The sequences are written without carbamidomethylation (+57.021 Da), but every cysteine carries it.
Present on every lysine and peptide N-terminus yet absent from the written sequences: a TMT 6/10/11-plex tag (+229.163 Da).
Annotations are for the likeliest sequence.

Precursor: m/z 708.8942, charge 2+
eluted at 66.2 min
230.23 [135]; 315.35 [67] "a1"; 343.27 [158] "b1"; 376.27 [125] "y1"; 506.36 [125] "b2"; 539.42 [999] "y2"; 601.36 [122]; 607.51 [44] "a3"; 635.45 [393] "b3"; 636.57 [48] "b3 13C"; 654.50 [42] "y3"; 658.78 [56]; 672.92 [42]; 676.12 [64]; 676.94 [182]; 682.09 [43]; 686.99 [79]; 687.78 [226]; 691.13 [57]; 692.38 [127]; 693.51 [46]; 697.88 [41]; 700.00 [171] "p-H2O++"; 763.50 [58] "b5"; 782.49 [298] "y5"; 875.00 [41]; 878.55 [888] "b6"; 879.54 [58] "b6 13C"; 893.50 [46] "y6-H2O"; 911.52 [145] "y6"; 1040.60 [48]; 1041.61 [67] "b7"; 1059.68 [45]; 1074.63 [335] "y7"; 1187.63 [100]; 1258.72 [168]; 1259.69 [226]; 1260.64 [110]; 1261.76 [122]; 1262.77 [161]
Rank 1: LYEAGDYK - very high
Formula: C60[13C]8H103N11[15N]2O19; Precursor error: +2.6 ppm; Explained intensity: 64%; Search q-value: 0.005; From protein: Calcineurin-binding protein cabin-1 (CABIN1, Q9Y6J0); Position in protein: 699-706; Species: Homo sapiens; Measured neutral mass: 1415.774 Da; Order not shown by the fragments: A4-G5

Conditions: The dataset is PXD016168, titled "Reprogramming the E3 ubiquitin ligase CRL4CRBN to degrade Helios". Sample source (organism): Homo sapiens. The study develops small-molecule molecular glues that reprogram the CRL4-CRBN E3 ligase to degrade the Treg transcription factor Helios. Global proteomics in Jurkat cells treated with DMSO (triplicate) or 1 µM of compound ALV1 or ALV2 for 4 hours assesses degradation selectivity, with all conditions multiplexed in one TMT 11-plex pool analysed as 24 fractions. The digestion used trypsin. Instrument: Orbitrap Fusion Lumos; fragmentation: CID. Fragment tolerance: 0.5 m/z.